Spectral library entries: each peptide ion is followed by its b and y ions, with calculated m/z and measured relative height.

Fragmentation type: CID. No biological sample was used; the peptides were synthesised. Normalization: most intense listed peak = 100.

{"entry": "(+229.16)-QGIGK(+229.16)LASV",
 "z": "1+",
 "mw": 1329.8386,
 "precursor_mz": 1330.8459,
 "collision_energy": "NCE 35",
 "mz_values": [415.250, 528.334, 585.356, 746.497, 803.519, 916.603, 942.614, 973.624, 1055.698, 1126.735, 1213.767],
 "intensity_values": [4, 9, 7, 5, 22, 7, 87, 47, 91, 100, 53],
 "label": ["b2", "b3", "b4", "y5", "y6", "y7", "b5", "y8", "b6", "b7", "b8"]}

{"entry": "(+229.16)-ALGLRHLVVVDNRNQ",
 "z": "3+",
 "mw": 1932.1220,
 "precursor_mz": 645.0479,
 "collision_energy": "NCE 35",
 "mz_values": [370.753, 417.220, 439.282, 471.313, 495.824, 531.263, 545.358, 584.397, 594.893, 597.323, 701.940, 740.498, 745.359, 758.962, 760.426, 816.968, 844.427, 894.034, 943.496, 1193.639],
 "intensity_values": [9, 6, 3, 3, 9, 70, 24, 6, 18, 6, 100, 6, 6, 6, 3, 6, 12, 6, 6, 3],
 "label": ["b5++", "y3", "b6++", "b3", "b7++", "y4", "b8++", "b4", "b9++", "y10++", "b11++", "b5", "y6", "b12++", "y13++", "y14++", "y7", "b14++", "y8", "y10"]}

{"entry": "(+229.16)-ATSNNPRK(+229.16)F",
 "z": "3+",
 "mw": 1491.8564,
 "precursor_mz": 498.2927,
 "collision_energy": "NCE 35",
 "mz_values": [166.086, 301.207, 388.753, 402.255, 445.774, 485.767, 523.344, 546.312, 596.835, 603.330, 717.373, 814.426],
 "intensity_values": [5, 21, 100, 26, 26, 37, 95, 16, 58, 84, 89, 5],
 "label": ["y1", "b1", "y4++", "b2", "y5++", "b7++", "y2", "y7++", "y8++", "b4", "b5", "b6"]}

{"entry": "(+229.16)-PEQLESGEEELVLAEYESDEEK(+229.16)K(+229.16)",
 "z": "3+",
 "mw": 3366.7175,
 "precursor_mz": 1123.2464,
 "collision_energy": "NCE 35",
 "mz_values": [367.270, 376.276, 431.792, 456.266, 496.313, 553.827, 584.324, 597.343, 661.864, 697.408, 733.534, 743.396, 807.917, 826.451, 843.435, 862.576, 899.977, 913.483, 949.512, 970.504, 991.619, 1006.054, 1070.575, 1099.547, 1106.646, 1193.678, 1199.618, 1228.128, 1228.589, 1271.644, 1322.720, 1336.166, 1357.632, 1392.708, 1456.737, 1470.716, 1485.784, 1496.732, 1521.258, 1569.785, 1614.826, 1682.869, 1685.863, 1753.906, 1798.948, 1882.948, 1898.016],
 "intensity_values": [15, 26, 11, 19, 44, 4, 22, 26, 11, 37, 19, 48, 22, 81, 22, 15, 30, 30, 26, 19, 30, 26, 100, 44, 44, 30, 7, 11, 19, 37, 37, 30, 44, 30, 26, 41, 41, 37, 11, 93, 22, 15, 41, 19, 33, 11, 7],
 "label": ["y2++", "y1", "y3++", "b2", "y4++", "y5++", "b3", "y6++", "y7++", "b4", "y2", "y8++", "y9++", "b5", "y10++", "y3", "y11++", "b6", "y12++", "b7", "y4", "y13++", "y14++", "b8", "y5", "y6", "y16++", "y17++", "b9", "y18++", "y7", "y19++", "b10", "y20++", "y21++", "b11", "y8", "b22++", "y22++", "b12", "y9", "b13", "y10", "b14", "y11", "b15", "y12"]}

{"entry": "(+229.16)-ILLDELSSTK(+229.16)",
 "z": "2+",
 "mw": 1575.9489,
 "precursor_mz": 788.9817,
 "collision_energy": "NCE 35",
 "mz_values": [343.254, 376.276, 456.338, 477.323, 564.355, 569.422, 651.387, 684.449, 764.472, 813.492, 893.514, 926.576, 1008.541, 1013.608, 1100.640, 1121.625, 1201.688, 1234.709],
 "intensity_values": [35, 15, 37, 12, 23, 26, 45, 100, 34, 35, 85, 29, 49, 16, 4, 41, 4, 57],
 "label": ["b1", "y1", "b2", "y2", "y3", "b3", "y4", "b4", "y5", "b5", "y6", "b6", "y7", "b7", "b8", "y8", "b9", "y9"]}

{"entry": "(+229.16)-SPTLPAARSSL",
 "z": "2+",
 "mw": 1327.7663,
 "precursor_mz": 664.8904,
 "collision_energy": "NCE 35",
 "mz_values": [317.202, 462.267, 506.793, 512.311, 515.303, 533.304, 555.827, 599.343, 604.341, 628.387, 701.394, 796.477, 814.478, 867.514, 915.526, 1012.579],
 "intensity_values": [39, 2, 2, 34, 9, 4, 9, 19, 2, 45, 39, 9, 7, 8, 4, 100],
 "label": ["b1", "y4", "y10++", "b8++", "b3", "y5", "b9++", "b10++", "y6", "b4", "y7", "b6", "y8", "b7", "y9", "y10"]}

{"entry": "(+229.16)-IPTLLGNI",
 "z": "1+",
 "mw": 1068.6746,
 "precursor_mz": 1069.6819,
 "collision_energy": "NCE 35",
 "mz_values": [343.254, 416.250, 440.307, 529.334, 541.355, 654.439, 727.435, 767.523, 824.544, 938.587],
 "intensity_values": [21, 3, 2, 3, 11, 41, 100, 70, 24, 40],
 "label": ["b1", "y4", "b2", "y5", "b3", "b4", "y7", "b5", "b6", "b7"]}

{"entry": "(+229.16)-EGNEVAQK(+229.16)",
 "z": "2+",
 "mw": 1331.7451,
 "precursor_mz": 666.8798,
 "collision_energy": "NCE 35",
 "mz_values": [337.724, 359.213, 376.276, 416.234, 459.266, 487.777, 504.334, 530.277, 575.371, 659.320, 674.440, 758.388, 803.482, 829.425, 917.525, 957.484, 974.547],
 "intensity_values": [7, 36, 73, 2, 11, 13, 51, 44, 78, 100, 33, 75, 20, 40, 17, 37, 67],
 "label": ["y4++", "b1", "y1", "b2", "y6++", "y7++", "y2", "b3", "y3", "b4", "y4", "b5", "y5", "b6", "y6", "b7", "y7"]}

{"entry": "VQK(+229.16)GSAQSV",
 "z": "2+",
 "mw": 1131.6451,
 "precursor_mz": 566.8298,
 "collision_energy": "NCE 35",
 "mz_values": [205.118, 228.134, 333.177, 400.745, 404.214, 453.266, 464.774, 491.246, 508.290, 517.296, 548.267, 585.392, 642.414, 729.446, 800.483, 905.525, 928.541],
 "intensity_values": [5, 12, 13, 13, 5, 7, 100, 33, 40, 21, 50, 28, 7, 19, 49, 35, 11],
 "label": ["y2", "b2", "y3", "b6++", "y4", "y7++", "b7++", "y5", "b8++", "y8++", "y6", "b3", "b4", "b5", "b6", "y7", "b7"]}

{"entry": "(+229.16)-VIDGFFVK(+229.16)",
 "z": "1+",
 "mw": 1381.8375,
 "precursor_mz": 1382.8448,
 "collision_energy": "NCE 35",
 "mz_values": [442.323, 475.344, 557.350, 614.371, 622.413, 761.440, 769.481, 826.502, 908.508, 941.529, 1007.576, 1054.613],
 "intensity_values": [3, 6, 32, 5, 11, 20, 4, 100, 40, 14, 43, 20],
 "label": ["b2", "y2", "b3", "b4", "y3", "b5", "y4", "y5", "b6", "y6", "b7", "y7"]}

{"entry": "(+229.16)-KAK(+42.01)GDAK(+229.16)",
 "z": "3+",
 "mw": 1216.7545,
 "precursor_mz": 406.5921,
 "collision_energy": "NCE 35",
 "mz_values": [281.674, 300.208, 310.184, 328.718, 376.276, 386.232, 395.237, 421.750, 429.302, 430.756, 447.313, 562.340, 599.408, 619.361, 656.429],
 "intensity_values": [3, 100, 6, 23, 39, 37, 19, 52, 17, 5, 24, 12, 8, 38, 2],
 "label": ["y3++", "b3++", "y4++", "b4++", "y1", "b5++", "y5++", "b6++", "b2", "y6++", "y2", "y3", "b3", "y4", "b4"]}

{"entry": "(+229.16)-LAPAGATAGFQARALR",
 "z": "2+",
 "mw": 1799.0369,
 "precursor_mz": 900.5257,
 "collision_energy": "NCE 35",
 "mz_values": [343.254, 359.240, 414.291, 581.328, 582.381, 586.378, 639.403, 645.357, 693.884, 710.440, 714.437, 721.409, 729.402, 811.488, 813.470, 861.505, 882.525, 918.527, 989.564, 1086.615, 1090.612, 1161.649, 1214.673, 1218.670, 1386.760, 1441.811, 1457.797, 1512.848, 1625.932],
 "intensity_values": [20, 4, 33, 2, 4, 91, 5, 4, 22, 9, 5, 7, 9, 9, 24, 11, 100, 4, 7, 5, 2, 5, 2, 7, 25, 9, 5, 4, 25],
 "label": ["b1", "y3", "b2", "y11++", "b4", "y5", "b5", "y13++", "y14++", "b6", "y6", "b13++", "y15++", "b7", "b15++", "y7", "b8", "y8", "y9", "b10", "y10", "y11", "b11", "y12", "y14", "b13", "y15", "b14", "b15"]}

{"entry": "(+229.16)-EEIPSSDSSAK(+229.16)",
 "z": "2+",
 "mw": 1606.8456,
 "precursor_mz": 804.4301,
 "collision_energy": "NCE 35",
 "mz_values": [359.213, 376.276, 447.313, 488.255, 504.264, 534.345, 601.339, 621.377, 698.392, 736.404, 785.424, 823.436, 872.456, 910.468, 987.483, 1007.521, 1074.515, 1120.605, 1161.547, 1232.584, 1249.647],
 "intensity_values": [13, 8, 4, 71, 1, 4, 54, 46, 2, 4, 2, 4, 2, 5, 34, 100, 2, 15, 2, 5, 7],
 "label": ["b1", "y1", "y2", "b2", "y8++", "y3", "b3", "y4", "b4", "y5", "b5", "y6", "b6", "y7", "b7", "y8", "b8", "y9", "b9", "b10", "y10"]}